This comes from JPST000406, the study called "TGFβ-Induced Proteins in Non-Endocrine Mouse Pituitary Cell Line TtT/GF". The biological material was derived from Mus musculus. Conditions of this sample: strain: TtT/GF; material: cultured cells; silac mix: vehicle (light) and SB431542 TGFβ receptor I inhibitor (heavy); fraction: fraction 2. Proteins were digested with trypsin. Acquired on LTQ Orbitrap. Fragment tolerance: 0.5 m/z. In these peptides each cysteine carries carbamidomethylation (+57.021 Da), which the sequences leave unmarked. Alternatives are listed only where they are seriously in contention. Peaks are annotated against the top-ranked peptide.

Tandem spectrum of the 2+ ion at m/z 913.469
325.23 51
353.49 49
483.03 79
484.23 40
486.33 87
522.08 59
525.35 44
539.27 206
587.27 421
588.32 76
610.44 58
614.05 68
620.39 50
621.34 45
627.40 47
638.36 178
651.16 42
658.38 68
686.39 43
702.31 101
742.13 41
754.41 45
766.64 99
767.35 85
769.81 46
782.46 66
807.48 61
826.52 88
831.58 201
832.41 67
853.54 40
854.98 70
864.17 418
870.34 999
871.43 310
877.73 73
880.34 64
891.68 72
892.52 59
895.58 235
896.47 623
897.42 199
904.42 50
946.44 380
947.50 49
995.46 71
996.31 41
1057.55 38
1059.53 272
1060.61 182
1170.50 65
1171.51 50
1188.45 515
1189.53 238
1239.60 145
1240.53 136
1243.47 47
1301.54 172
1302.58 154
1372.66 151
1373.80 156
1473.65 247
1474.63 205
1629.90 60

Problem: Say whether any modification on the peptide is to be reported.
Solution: Reportable modification: yes; a heavy SILAC label on R17.

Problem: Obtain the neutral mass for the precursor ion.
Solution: First m/z − 1.00728, then × 2: 1824.923 Da.

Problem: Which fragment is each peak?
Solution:
486.33: y4
587.27: y5
702.31: y6
946.44: y8
1059.53: y9
1188.45: y10
1301.54: y11
1372.66: y12
1473.65: y13
1629.90: y15
864.17: y16^2
525.35: b6
638.36: b7
767.35: b8
995.46: b10
1239.60: b12
1170.50: y10-18
854.98: y16-18^2
620.39: b7-18
325.23: a4
610.44: a7
904.42: parent-18^2
588.32: y5 iso1
947.50: y8 iso1
996.31: b10 iso1
1060.61: y9 iso1
1189.53: y10 iso1
1240.53: b12 iso1
1302.58: y11 iso1
1373.80: y12 iso1
1474.63: y13 iso1

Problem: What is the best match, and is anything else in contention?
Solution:
1. VPGVTAIELDEDTGTFR(+6.02), probability 0.99

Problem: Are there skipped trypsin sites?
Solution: None.

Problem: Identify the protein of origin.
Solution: RNA-binding protein FXR1 (Fxr1, Q61584), residues 247 to 263.